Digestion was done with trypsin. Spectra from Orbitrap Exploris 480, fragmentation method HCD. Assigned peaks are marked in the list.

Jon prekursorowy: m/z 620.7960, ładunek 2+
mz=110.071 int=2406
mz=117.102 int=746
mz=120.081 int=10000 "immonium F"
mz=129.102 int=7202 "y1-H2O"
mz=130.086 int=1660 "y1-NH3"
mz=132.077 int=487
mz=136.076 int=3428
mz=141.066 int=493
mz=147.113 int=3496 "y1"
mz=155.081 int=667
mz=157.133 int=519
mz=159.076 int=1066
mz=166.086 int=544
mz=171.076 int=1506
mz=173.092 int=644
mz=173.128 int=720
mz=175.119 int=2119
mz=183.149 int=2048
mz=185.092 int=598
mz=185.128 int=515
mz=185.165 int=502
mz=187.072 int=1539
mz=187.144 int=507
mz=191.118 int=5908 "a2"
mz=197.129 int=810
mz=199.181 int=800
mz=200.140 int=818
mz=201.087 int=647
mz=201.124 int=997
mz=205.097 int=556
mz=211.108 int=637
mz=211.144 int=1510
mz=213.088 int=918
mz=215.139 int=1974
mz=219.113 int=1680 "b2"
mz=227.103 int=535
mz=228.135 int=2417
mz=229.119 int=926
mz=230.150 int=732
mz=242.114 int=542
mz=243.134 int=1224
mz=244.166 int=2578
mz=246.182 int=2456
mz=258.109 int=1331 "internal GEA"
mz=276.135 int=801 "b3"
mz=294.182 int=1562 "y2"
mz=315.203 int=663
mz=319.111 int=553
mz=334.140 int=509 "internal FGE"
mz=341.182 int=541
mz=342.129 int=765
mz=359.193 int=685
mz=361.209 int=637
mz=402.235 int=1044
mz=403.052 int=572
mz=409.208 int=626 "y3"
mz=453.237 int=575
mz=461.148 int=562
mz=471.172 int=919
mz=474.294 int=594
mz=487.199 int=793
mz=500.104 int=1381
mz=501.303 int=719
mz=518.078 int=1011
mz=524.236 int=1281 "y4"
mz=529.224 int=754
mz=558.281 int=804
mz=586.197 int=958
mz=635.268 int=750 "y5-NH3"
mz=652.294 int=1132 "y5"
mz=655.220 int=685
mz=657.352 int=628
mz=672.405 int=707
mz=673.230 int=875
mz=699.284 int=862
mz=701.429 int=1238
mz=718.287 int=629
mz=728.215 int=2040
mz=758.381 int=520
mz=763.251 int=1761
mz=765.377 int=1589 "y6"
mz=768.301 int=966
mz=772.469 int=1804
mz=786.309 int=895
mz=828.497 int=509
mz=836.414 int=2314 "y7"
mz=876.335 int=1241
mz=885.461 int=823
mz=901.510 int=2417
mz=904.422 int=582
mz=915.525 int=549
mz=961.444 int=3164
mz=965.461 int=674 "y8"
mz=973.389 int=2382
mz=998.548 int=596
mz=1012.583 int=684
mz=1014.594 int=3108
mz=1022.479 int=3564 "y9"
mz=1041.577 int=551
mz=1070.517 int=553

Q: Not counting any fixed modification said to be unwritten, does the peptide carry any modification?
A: No, none.

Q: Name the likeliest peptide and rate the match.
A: AFGEALQDDFK - very high